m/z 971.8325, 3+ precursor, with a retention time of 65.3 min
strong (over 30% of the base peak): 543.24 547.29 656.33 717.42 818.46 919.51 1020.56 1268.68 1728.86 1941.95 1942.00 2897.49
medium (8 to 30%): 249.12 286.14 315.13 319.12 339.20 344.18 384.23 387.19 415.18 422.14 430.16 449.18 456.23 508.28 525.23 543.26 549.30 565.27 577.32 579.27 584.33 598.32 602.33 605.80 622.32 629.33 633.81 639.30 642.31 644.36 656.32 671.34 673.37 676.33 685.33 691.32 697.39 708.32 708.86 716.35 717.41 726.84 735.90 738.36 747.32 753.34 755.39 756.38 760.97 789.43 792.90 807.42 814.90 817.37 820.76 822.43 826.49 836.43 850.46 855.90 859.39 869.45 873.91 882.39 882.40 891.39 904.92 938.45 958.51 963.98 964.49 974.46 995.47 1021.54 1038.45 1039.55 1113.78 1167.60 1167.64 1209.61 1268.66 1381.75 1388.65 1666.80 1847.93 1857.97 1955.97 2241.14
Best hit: LDDAQIVNAVENSYLTFTTTPTATSLK
Certainty: firm, 99%
Mods: none | Chemical formula: C128H205N31O46 | Calculated monoisotopic mass: 2912.4655 Da | Backbone bonds with an ion: 13 of 26 | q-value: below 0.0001 | Protein's organism: Chryseobacterium nematophagum | Neutral mass: 2912.476 Da
Ions assigned:
internal VNAV	384.23
a4	387.19
b4	415.18
internal DDAQ	430.16
b5-H2O	525.23
b5	543.24
y11²⁺	584.33
b6-NH3	639.30
b6	656.33
y7	717.41
b7-NH3	738.36
b7	755.39
y15-H2O²⁺	807.42
y8	818.46
b8	869.45
y9	919.51
y10	1020.56
b10-H2O	1021.54
b10	1039.55
y11	1167.64
y12	1268.68
y13	1381.75
b16-H2O	1728.86
y18-H2O	1955.97
y21-NH3	2241.14

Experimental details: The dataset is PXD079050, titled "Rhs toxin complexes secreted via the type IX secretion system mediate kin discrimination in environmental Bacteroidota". The sample analysed here came from Chryseobacterium nematophagum. The study asks how Rhs toxin complexes (RtnA, RtnB, RtnC) of Chryseobacterium nematophagum are secreted and whether secretion depends on the type IX secretion system. Culture supernatant proteins (secretomes) from wild type and a T9SS mutant were compared by label-free proteomics, three replicates each. The sample: material: culture supernatant (secreted proteins); time: overnight culture; extract: TCA precipitation. Enzyme: trypsin. Spectra were acquired on timsTOF HT.